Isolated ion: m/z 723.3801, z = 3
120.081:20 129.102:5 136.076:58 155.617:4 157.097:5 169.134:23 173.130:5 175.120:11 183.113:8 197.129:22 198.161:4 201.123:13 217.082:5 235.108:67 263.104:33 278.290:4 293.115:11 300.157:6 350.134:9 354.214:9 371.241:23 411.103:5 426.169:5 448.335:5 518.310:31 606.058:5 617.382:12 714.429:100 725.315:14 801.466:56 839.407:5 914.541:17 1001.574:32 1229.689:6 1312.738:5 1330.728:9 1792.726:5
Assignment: DFYEGLITDLSLSPVFPVR
Probability correct: 0.99
PTMs: none
Molecular formula: C102H154N22O30
Mass error: -0.8 ppm
Matched intensity: 93%
Bond coverage: 13 of 18
Source protein: Beta-galactosidase GanA (ganA, O07012)
Neutral mass: 2167.118 Da
Order not shown by the fragments: D1-F2, E4-L6, D9-L10, P17-V18
Fragment matches: 120.08 F immonium | 136.08 Y immonium | 169.13 int PV-CO | 173.13 int LS-CO | 175.12 y1+ | 183.11 int LS-H2O | 197.13 int PV | 201.12 int LS | 217.08 int TD | 235.11 a2+ | 263.10 b2+ | 293.12 int YE | 300.16 int EGL | 350.13 int YEG | 354.21 y3-NH3+ | 371.24 y3+ | 426.17 b3+ | 518.31 y4+ | 617.38 y5+ | 714.43 y6+ | 725.32 b6+ | 801.47 y7+ | 914.54 y8+ | 1001.57 y9+ | 1229.69 y11+ | 1312.74 y12-H2O+ | 1330.73 y12+

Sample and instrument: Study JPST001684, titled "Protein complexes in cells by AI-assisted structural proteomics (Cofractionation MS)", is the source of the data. The biological material was derived from Bacillus subtilis subsp. subtilis str. 168. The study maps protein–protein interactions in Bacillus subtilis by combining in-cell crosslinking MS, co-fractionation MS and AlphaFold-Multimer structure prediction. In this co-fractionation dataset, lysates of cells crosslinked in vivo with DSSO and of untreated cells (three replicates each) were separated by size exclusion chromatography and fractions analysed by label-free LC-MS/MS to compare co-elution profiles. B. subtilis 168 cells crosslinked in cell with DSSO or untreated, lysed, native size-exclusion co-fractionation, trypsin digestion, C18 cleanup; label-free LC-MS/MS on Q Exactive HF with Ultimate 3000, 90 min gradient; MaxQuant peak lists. Conditions of this sample: strain: 168. Digestion of the proteins employed trypsin.